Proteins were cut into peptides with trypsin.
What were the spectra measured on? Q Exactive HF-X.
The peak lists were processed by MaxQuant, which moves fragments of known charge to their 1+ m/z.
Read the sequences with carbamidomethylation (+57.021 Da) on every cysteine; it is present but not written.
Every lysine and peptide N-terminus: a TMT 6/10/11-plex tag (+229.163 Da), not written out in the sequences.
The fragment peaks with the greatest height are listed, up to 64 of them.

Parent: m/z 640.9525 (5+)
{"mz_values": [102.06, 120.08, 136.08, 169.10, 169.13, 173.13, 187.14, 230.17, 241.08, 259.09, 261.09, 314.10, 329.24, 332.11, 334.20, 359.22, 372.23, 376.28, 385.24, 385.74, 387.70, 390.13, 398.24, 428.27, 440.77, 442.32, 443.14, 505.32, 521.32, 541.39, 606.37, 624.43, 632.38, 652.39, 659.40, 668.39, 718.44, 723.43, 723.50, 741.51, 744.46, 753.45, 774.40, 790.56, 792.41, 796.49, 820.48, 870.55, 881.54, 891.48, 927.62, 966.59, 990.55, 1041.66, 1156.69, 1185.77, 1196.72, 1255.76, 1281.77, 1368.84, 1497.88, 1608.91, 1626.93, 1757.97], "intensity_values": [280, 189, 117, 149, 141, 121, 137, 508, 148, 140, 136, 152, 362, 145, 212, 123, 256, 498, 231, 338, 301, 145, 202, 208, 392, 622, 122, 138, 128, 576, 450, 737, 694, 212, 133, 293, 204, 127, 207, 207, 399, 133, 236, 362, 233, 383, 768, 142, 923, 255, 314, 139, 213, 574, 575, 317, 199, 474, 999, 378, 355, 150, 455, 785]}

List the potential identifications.
VLVTVEEDDTIMEELVDNHGKK
ID confidence: confident

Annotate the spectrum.
102.06 (immonium E), 230.17 (cleaved tag), 314.10 (DDT-18 internal), 329.24 (b1), 332.11 (DDT internal), 376.28 (y1), 390.13 (MEE internal), 442.32 (b2), 541.39 (b3), 624.43 (b4-18), 723.50 (b5-18), 741.51 (b5), 790.56 (y3), 870.55 (b6), 927.62 (y4), 1041.66 (y5), 1156.69 (y6), 1255.76 (y7), 1368.84 (y8), 1497.88 (y9), 1608.91 (y10-18), 1626.93 (y10), 1757.97 (y11)

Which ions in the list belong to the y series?
y1, y3, y4, y5, y6, y7, y8, y9, y10 and y11.

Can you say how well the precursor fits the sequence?
Theoretical m/z = 640.9524, thus error = +0.2 ppm.

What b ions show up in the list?
b1, b2, b3, b5 and b6.

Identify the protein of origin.
N-acetylneuraminate-9-phosphate synthase (NANS, Q9NR45), residues 335 to 356.